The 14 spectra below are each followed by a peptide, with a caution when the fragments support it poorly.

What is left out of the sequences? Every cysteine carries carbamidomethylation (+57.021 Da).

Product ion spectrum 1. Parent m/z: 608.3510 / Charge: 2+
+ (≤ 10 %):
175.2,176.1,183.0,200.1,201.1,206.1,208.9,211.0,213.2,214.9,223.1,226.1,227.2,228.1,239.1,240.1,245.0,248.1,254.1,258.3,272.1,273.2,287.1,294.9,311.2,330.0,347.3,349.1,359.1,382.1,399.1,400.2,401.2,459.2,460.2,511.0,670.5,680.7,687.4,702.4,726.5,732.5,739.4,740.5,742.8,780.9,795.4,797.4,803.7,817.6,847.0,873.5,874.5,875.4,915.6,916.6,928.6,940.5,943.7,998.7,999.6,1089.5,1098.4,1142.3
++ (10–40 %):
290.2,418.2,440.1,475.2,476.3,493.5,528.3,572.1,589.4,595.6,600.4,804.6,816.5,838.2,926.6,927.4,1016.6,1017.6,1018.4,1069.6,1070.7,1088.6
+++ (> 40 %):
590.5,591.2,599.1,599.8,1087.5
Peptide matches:
* KATVNLLGEE(me)K	0.90
Explained peaks: y2-H2O = 272.1 | y2 = 290.2 | b4 = 400.2 | y3-H2O = 401.2 | y4-NH3 = 459.2 | y4 = 476.3 | y5 = 589.4 | parent-H2O++ = 599.1 | y6 = 702.4 | b7 = 740.5 | y7 = 816.5 | y7 isotope = 817.6 | y8 = 915.6 | b9 = 926.6 | b9 isotope = 927.4 | y9-H2O = 998.7 | y9 = 1016.6 | y9 isotope = 1017.6 | b10 = 1069.6 | y10 = 1087.5 | y10 isotope = 1088.6

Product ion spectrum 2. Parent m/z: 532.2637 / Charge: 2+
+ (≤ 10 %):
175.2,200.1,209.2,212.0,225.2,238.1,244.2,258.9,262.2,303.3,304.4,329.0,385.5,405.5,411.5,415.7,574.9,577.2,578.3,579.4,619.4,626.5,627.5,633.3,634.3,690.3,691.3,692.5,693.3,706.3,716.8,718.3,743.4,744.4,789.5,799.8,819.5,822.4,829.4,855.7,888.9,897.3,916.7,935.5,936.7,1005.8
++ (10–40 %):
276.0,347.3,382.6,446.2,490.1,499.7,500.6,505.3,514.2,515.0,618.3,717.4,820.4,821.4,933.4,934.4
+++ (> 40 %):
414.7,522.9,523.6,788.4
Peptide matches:
* M(ox)QAVQE(me)ATR	0.70
Explained peaks: y1 = 175.2 | b2 or y2 = 276.0 | y3 or b3 = 347.3 | b4 = 446.2 | y4 = 490.1 | parent-H2O++ = 523.6 | y5 = 618.3 | y5 isotope = 619.4 | y6 = 717.4 | y6 isotope = 718.3 | y7 = 788.4 | y7 isotope = 789.5 | y8 = 916.7

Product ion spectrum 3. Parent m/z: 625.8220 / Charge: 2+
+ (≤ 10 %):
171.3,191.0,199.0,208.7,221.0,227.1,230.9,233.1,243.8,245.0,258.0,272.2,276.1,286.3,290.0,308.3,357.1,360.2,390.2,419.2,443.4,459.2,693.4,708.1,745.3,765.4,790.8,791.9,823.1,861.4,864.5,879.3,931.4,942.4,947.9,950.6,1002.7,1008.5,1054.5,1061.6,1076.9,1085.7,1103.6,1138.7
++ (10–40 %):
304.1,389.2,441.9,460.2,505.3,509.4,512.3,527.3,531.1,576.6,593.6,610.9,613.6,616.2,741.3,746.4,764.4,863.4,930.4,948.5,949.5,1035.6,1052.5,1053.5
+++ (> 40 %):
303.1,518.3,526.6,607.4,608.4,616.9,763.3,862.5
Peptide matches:
* VVW(kyn)VEESDKR	0.90
Explained peaks: a2 = 171.3 | b2 = 199.0 | y2-NH3 = 286.3 | y2 = 303.1 | b3 = 389.2 | y4 = 505.3 | y8++ = 526.6 | y9++ = 576.6 | parent-H2O++ = 616.9 | y6-H2O = 745.3 | b6 = 746.4 | y6 = 763.3 | y6 isotope = 764.4 | y7 = 862.5 | y7 isotope = 863.4 | b8-H2O = 930.4 | b8-H2O isotope = 931.4 | b8 = 948.5 | b8 isotope = 949.5 | y8 = 1052.5 | y8 isotope = 1053.5

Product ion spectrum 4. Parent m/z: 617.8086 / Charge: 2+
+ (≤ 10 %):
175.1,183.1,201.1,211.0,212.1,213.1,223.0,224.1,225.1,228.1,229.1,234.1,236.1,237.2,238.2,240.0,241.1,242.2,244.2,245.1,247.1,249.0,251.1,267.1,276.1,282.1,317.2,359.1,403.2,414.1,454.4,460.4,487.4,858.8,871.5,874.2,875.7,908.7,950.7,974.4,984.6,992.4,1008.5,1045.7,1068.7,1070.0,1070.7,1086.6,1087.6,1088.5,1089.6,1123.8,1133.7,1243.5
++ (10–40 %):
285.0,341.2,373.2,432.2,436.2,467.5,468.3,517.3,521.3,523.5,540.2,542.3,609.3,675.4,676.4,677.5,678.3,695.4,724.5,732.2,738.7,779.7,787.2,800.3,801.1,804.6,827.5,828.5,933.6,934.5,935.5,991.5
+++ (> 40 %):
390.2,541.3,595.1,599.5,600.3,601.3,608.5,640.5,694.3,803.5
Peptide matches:
* (ac)-AGNFYVPAEPK	0.70
Explained peaks: y2 = 244.2 | b3-H2O = 267.1 | b3 = 285.0 | y3 = 373.2 | b4-H2O = 414.1 | b4 = 432.2 | y5 = 541.3 | y5 isotope = 542.3 | b5 = 595.1 | parent-H2O++ = 608.5 | y6 = 640.5 | b6-H2O = 676.4 | b6 = 694.3 | b6 isotope = 695.4 | y7 = 803.5 | y7 isotope = 804.6 | y8-NH3 = 933.6 | y8 = 950.7 | b9-NH3 = 974.4 | b9 = 991.5 | b9 isotope = 992.4 | b10-H2O = 1070.7

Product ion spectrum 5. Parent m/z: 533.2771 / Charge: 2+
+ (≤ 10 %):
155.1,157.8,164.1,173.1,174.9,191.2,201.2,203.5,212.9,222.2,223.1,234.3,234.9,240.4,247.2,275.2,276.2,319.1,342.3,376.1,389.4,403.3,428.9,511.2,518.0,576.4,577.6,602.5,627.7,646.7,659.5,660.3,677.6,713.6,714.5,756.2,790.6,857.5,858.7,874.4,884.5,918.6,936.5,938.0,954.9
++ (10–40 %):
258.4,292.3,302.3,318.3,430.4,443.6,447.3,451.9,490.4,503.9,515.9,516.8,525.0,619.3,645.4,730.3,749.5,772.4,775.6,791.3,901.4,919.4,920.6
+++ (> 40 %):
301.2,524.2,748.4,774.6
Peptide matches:
* (+26)-YKEETIEK	0.35
Explained peaks: b2-NH3 = 301.2 | b2 = 318.3 | y3 = 389.4 | b3-NH3 = 430.4 | b3 = 447.3 | y4 = 490.4 | parent-H2O++ = 524.2 | b4 = 576.4 | b4 isotope = 577.6 | y5-NH3 = 602.5 | y5 = 619.3 | b5-H2O = 659.5 | y6-H2O = 730.3 | y6 = 748.4 | y6 isotope = 749.5 | b6-H2O = 772.4 | b6 = 790.6 | b7-H2O = 901.4 | b7 = 919.4 | b7 isotope = 920.6

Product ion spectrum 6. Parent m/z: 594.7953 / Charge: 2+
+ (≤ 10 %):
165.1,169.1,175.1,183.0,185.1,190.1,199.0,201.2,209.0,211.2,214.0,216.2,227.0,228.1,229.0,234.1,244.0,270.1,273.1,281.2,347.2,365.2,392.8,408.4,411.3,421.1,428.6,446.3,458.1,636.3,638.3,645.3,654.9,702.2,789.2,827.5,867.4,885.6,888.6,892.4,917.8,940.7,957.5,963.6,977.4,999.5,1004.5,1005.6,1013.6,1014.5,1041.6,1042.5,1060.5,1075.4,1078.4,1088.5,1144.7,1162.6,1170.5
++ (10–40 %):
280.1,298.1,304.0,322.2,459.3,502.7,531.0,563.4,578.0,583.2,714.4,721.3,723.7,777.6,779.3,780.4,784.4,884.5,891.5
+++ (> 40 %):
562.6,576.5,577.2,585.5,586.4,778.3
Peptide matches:
* (+26)-ASLLGDM(ox)HFR	0.65
Explained peaks: y1 = 175.1 | b2 = 185.1 | a3 = 270.1 | b3-H2O = 280.1 | b3 = 298.1 | y2 = 322.2 | b4 = 411.3 | y7++ = 446.3 | y3 = 459.3 | y8++ = 502.7 | b6 = 583.2 | parent-H2O++ = 585.5 | y5 = 721.3 | y6 = 778.3 | y6 isotope = 779.3 | b8 = 867.4 | y7 = 891.5 | y7 isotope = 892.4 | y8 = 1004.5 | b9 = 1014.5

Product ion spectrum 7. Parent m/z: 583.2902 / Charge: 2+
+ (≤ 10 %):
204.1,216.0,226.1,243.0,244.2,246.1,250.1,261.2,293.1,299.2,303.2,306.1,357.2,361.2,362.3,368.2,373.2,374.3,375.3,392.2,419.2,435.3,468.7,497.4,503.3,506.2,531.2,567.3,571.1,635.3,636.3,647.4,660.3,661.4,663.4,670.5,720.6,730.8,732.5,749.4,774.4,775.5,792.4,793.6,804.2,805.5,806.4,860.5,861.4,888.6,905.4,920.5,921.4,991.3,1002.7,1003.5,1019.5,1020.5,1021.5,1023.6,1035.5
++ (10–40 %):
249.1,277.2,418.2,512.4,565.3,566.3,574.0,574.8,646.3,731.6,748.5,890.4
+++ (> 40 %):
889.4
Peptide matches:
* YIDQE(me)ELNK	0.85
Explained peaks: y2-NH3 = 244.2 | a2 = 249.1 | y2 = 261.2 | b2 = 277.2 | y3 = 374.3 | b3 = 392.2 | y4 = 503.3 | a5 = 635.3 | y5 = 646.3 | y5 isotope = 647.4 | b5 = 663.4 | y6 or b6-H2O = 774.4 | b6 = 792.4 | y7 = 889.4 | y7 isotope = 890.4 | b7 = 905.4 | b8 = 1019.5

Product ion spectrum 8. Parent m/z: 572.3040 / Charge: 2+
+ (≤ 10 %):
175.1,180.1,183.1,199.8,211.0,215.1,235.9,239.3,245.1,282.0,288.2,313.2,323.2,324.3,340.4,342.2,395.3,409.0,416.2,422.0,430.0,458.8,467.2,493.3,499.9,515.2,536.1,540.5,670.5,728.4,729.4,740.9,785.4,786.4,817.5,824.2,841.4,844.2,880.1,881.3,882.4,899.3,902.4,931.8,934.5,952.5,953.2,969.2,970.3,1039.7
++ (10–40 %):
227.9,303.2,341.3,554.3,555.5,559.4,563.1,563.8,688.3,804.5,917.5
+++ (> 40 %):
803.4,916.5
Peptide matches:
* NLLDEE(me)LQR	0.85
Explained peaks: y1 = 175.1 | b2 = 227.9 | y2 = 303.2 | a3 = 313.2 | b3-H2O = 323.2 | b3 = 341.3 | y3 = 416.2 | y7++ = 458.8 | y8++ = 515.2 | y4 = 559.4 | parent-H2O++ = 563.1 | y5 = 688.3 | b6 = 728.4 | b6 isotope = 729.4 | y6-H2O = 785.4 | y6 = 803.4 | y6 isotope = 804.5 | b7 = 841.4 | y7 = 916.5 | y7 isotope = 917.5 | b8-NH3 = 952.5

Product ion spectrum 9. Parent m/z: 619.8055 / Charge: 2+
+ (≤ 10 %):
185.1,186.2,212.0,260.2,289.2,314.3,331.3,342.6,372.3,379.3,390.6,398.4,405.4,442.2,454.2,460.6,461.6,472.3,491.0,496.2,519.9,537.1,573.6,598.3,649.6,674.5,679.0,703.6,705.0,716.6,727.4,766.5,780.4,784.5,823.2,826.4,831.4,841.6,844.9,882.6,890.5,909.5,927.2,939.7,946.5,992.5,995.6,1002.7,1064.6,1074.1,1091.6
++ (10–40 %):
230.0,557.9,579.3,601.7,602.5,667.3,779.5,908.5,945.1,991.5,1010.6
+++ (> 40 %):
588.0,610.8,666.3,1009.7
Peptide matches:
* TKTEISE(me)M(ox)NR	0.90
Explained peaks: b2 = 230.0 | b3-NH3 = 314.3 | b3 = 331.3 | b4-H2O = 442.2 | b5 = 573.6 | y4 = 579.3 | parent-H2O++ = 610.8 | y5 = 666.3 | y5 isotope = 667.3 | y6 = 779.5 | y6 isotope = 780.4 | y7-H2O = 890.5 | y7 = 908.5 | y7 isotope = 909.5 | y8-H2O = 991.5 | y8 = 1009.7 | y8 isotope = 1010.6 | b9 = 1064.6

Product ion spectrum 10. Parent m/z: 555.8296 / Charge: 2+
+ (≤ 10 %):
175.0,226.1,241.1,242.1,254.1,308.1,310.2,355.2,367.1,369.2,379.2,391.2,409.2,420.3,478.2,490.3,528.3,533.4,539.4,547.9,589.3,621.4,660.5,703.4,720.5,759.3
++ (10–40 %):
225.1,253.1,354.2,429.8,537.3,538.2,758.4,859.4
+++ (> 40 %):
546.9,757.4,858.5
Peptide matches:
* (+26)-LITPAVVSER	0.80
Explained peaks: a2 = 225.1 | b2 = 253.1 | b3 = 354.2 | b3 isotope = 355.2 | y7++ = 379.2 | y3 = 391.2 | y8++ = 429.8 | y4 = 490.3 | parent-H2O++ = 546.9 | y5 = 589.3 | b7 = 720.5 | y7 = 757.4 | y7 isotope = 758.4 | y8 = 858.5 | y8 isotope = 859.4

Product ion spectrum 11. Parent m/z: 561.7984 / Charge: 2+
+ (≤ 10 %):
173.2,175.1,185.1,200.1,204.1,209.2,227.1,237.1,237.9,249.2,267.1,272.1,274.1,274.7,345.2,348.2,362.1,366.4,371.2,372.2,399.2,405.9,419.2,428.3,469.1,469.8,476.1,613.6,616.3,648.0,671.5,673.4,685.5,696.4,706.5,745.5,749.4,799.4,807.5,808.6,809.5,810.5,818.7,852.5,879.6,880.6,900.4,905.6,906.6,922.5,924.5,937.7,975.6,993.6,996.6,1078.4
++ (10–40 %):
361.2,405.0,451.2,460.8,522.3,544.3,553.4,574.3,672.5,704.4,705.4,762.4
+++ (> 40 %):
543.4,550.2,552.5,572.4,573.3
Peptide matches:
* ALEHVPN(deam)SVR	0.98
Explained peaks: y1 = 175.1 | b2 = 185.1 | y2 = 274.1 | y3 = 361.2 | y3 isotope = 362.1 | b4 = 451.2 | y8-H2O++ = 460.8 | y8++ = 469.8 | y4 = 476.1 | a5 = 522.3 | b5 = 550.2 | parent-H2O++ = 552.5 | y5 = 573.3 | y5 isotope = 574.3 | y6 = 672.5 | y6 isotope = 673.4 | b7 = 762.4 | y7 = 809.5 | y7 isotope = 810.5

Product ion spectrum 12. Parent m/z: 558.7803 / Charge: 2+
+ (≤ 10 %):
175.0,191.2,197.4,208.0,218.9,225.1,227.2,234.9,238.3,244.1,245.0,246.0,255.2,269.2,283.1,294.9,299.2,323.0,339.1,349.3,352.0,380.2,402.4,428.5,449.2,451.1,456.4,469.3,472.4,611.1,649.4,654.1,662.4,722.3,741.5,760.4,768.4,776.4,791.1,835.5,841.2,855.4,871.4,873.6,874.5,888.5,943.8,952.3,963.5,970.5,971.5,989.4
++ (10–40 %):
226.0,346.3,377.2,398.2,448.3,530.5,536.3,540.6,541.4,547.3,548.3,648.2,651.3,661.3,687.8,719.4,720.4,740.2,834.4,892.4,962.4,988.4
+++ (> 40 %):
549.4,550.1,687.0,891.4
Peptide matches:
* GPAGDATVASE(me)K	0.85
Explained peaks: b3 = 226.0 | b4 = 283.1 | y3 = 377.2 | b5-H2O = 380.2 | b5 = 398.2 | y4 = 448.3 | y4 isotope = 449.2 | b6-H2O = 451.1 | b6 = 469.3 | y11++ = 530.5 | y5 = 547.3 | parent-H2O++ = 550.1 | y6 = 648.2 | y6 isotope = 649.4 | b8-H2O = 651.3 | y7 = 719.4 | y7 isotope = 720.4 | b9-H2O = 722.3 | b9 = 740.2 | y8 = 834.4 | y8 isotope = 835.5 | y9 = 891.4 | y9 isotope = 892.4 | b11-H2O = 952.3 | y10 = 962.4 | y10 isotope = 963.5 | b11 = 970.5

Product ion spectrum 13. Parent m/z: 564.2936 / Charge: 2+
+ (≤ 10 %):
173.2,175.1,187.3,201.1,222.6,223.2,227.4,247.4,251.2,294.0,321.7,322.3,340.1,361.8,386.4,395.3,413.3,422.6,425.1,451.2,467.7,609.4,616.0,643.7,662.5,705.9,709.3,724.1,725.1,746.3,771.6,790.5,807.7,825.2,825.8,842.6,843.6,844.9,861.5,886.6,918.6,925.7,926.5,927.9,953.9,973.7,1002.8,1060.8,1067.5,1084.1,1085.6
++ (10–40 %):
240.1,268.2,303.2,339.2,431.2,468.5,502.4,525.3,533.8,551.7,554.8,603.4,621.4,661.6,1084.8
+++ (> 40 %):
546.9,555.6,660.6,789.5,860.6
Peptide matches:
* (+26)-QLAEGTAQQR	0.90
Explained peaks: y1 = 175.1 | a2 = 240.1 | b2-NH3 = 251.2 | b2 = 268.2 | y2 = 303.2 | b3-NH3 = 322.3 | b3 = 339.2 | y7++ = 395.3 | y3-H2O = 413.3 | y3 = 431.2 | b4-NH3 = 451.2 | b4 = 468.5 | y4 = 502.4 | b5 = 525.3 | parent-H2O++ = 555.6 | y5 = 603.4 | b6-NH3 = 609.4 | y6 = 660.6 | y6 isotope = 661.6 | y7-H2O = 771.6 | y7 = 789.5 | y7 isotope = 790.5 | y8-H2O = 842.6 | y8 = 860.6 | y8 isotope = 861.5

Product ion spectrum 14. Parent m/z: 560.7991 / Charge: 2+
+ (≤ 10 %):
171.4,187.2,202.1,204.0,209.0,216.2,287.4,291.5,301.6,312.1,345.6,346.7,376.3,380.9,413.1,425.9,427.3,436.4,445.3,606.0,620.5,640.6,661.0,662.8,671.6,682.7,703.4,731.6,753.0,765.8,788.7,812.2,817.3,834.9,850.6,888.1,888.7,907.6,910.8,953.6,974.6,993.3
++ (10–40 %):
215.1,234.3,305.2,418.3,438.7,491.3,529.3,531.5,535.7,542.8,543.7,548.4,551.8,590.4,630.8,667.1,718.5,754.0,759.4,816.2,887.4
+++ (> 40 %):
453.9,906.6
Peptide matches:
* AE(me)M(ox)EVLLASK	0.90
Explained peaks: a2 = 187.2 | b2 = 215.1 | y2 = 234.3 | y3 = 305.2 | y4 = 418.3 | y8++ = 453.9 | b4 = 491.3 | y5 = 531.5 | parent-H2O++ = 551.8 | b5 = 590.4 | b6 = 703.4 | y7 = 759.4 | b8 = 887.4 | y8-H2O = 888.7 | y8 = 906.6 | y8 isotope = 907.6 | b9 = 974.6

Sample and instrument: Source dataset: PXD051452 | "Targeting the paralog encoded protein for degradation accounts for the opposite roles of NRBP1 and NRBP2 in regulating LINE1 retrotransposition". The analysed material came from Homo sapiens. Digestion: trypsin. MS2 resolution: low (0.5 m/z tolerance).